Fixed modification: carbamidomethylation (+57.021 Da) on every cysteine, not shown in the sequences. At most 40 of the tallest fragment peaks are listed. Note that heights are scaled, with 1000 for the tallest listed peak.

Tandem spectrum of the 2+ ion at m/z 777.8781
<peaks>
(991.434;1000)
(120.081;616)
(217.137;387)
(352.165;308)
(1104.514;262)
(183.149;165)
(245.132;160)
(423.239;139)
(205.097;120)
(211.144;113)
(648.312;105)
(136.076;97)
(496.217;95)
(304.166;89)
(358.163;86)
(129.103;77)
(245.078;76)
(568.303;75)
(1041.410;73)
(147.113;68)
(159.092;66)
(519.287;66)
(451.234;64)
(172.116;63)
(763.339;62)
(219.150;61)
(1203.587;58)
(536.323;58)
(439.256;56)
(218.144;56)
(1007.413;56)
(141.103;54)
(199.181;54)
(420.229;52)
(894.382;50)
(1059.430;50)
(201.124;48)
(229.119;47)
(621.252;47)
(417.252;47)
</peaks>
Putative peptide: FGFVLPMDECLAR - 99%
PTMs: only the fixed ones; Elemental formula: C70H107N17O19S2; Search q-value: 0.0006; Protein's organism: Escherichia coli; Measured neutral mass: 1553.742 Da; Order not shown by the fragments: F1-G2, E9-R13
Peak annotations:
120.081 Imm-F
183.149 int. LP-CO
205.097 b2
211.144 int. LP
245.078 int. DE
304.166 int. GFV
352.165 b3
417.252 int. GFVL
423.239 a4
451.234 b4
496.217 y8 2+
648.312 y5
763.339 y6
894.382 y7
991.434 y8
1104.514 y9
1203.587 y10

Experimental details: Species in the dataset: Escherichia coli and Saccharomyces cerevisiae. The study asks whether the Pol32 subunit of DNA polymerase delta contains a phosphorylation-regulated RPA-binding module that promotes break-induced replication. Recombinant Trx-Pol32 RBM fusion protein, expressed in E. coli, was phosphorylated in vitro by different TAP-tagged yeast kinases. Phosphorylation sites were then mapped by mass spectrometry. Conditions of this sample: material: recombinant Trx-Pol32 RBM (aa 248-264) fusion protein expressed in E. coli; treatment: in vitro kinase reaction with TAP-tagged Cdc7. Digestion of the proteins employed trypsin. Acquisition: HCD on Orbitrap Exploris 480.